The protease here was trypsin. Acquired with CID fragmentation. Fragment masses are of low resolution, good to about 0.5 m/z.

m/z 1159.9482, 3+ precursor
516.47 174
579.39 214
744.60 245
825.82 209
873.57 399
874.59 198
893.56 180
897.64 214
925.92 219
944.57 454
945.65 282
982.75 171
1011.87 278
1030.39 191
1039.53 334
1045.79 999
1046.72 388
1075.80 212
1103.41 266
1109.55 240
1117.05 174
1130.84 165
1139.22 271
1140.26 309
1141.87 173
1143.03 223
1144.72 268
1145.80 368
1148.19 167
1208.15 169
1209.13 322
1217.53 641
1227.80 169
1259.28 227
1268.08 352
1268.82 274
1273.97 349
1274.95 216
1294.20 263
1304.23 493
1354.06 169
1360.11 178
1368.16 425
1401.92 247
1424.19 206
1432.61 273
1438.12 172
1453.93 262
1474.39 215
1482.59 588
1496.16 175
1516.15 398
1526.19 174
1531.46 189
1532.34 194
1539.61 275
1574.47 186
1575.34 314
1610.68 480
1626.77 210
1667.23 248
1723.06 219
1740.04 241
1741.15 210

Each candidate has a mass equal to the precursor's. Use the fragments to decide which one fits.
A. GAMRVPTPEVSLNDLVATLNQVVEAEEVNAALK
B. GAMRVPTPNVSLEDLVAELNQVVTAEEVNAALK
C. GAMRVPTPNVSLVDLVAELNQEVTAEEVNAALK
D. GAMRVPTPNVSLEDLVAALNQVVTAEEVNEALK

The answer is C.

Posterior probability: 99%
Annotated peaks: y5 (516.47); y7 (744.60); y8 (873.57); y9 (944.57); y10 (1045.79); y11 (1144.72); y12 (1273.97); y13 (1401.92); y14 (1516.15); y28 2+ (1482.59); b16 2+ (825.82); b18 2+ (925.92); b20 2+ (1039.53); b21 2+ (1103.41); b23 2+ (1217.53); b24 2+ (1268.08); b26 2+ (1368.16); b27 2+ (1432.61); b30 2+ (1574.47); b20-H2O 2+ (1030.39); y8 iso1 (874.59); y9 iso1 (945.65); y10 iso1 (1046.72); y12 iso1 (1274.95)